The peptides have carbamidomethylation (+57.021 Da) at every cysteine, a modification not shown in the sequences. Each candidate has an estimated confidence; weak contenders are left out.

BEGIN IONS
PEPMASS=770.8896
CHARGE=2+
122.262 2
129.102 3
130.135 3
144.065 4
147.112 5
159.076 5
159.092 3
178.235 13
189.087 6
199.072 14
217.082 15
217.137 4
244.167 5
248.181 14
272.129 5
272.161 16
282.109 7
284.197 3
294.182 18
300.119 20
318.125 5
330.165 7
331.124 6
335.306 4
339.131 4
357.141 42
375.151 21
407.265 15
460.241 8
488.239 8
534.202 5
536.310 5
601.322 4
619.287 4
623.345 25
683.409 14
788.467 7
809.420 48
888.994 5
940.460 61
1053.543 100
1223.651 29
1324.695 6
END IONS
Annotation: 147.112 (y1), 294.182 (y2), 407.265 (y3), 536.310 (y4), 623.345 (y5), 809.420 (y6), 940.460 (y7), 1053.543 (y8), 1223.651 (y10), 1324.695 (y11), 217.082 (b2), 318.125 (b3), 375.151 (b4), 488.239 (b5), 601.322 (b6), 129.102 (y1-H2O), 199.072 (b2-H2O), 300.119 (b3-H2O), 357.141 (b4-H2O), 189.087 (a2), 460.241 (a5), 159.076 (int TG), 272.161 (int TGI), 284.197 (int GIL), 330.165 (int SEI), 534.202 (int MWSE), 159.092 (imm. W)
Peptide candidates:
1. DTTGILMWSEIFK 0.99
PTMs: none
Formula: C71H109N15O21S
Monoisotopic mass: 1539.7643 Da
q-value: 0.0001
Observed mass: 1539.765 Da
Order not shown by the fragments: D1-T2

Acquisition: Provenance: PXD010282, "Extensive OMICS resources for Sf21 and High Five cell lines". Species listed for the study: Spodoptera frugiperda and Trichoplusia ni. Recorded for this sample: strain: High Five; material: cells; extract: tryptic peptides, high pH reversed-phase prefractionated; method: MaxQuant Andromeda peak list, HCD FTMS. Protein cleavage by trypsin. Where isotope peaks gave a fragment's charge, it was converted to its singly charged m/z.